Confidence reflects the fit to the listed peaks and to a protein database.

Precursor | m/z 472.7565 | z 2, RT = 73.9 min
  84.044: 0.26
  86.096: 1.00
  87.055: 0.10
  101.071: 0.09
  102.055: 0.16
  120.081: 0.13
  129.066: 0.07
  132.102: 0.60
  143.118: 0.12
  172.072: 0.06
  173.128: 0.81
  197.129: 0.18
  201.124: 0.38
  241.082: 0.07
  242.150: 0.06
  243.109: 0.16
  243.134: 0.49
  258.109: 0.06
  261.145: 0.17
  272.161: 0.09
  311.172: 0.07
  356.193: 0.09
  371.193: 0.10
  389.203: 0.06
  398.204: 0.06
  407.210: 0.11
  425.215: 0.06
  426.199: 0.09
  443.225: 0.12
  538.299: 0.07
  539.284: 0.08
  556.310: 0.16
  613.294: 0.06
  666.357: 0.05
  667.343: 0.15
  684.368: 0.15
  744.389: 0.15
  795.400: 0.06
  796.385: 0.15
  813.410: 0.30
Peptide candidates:
1. SLAGNLQEL	75%
2. QEGKLQEL	20%
The fragments do not clearly separate these candidates.
Precursor neutral mass: 943.498 Da
Fragment annotation for the first candidate: 86.096 immonium L/I | 173.128 a2 | 132.102 y1 | 243.134 y2-18 | 201.124 b2 | 813.410 b8 | 84.044 immonium E-18 | 261.145 y2 | 243.109 AGN internal | 556.310 b6 | 102.055 immonium E | 796.385 b8-17 | 684.368 b7 | 667.343 b7-17 | 744.389 y7 | 443.225 b5 | 371.193 y3-18 | 87.055 immonium N | 101.071 immonium Q | 356.193 NLQ internal | 272.161 b3 | 426.199 b5-17 | 539.284 b6-17 | 538.299 b6-18 | 129.066 AG internal | 311.172 b4-18 | 242.150 LQ internal | 389.203 y3 | 258.109 QE internal | 425.215 b5-18 | 795.400 b8-18 | 172.072 GN internal | 666.357 b7-18

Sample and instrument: Sample organism: Homo sapiens. The study characterises the HLA class I immunopeptidome of an Ewing sarcoma cell line expressing HLA-A*02:01 to find presented epitopes of the tumour-associated antigen LOXHD1. Cells were analysed before and after interferon gamma exposure, and the eluted peptides were fractionated into pools before LC-MS. Recorded for this sample: run type: fraction series; strain: SK-N-MC expressing HLA-A*02:01; material: cells; health: Ewing sarcoma; treatment: interferon gamma; dose: 100 IU/mL; time: 24 h; extract: HLA class I peptides (bb7.2 immunoprecipitation); fraction: 2. No protease digestion was performed before the peptides were measured. Acquisition: HCD on Orbitrap Fusion.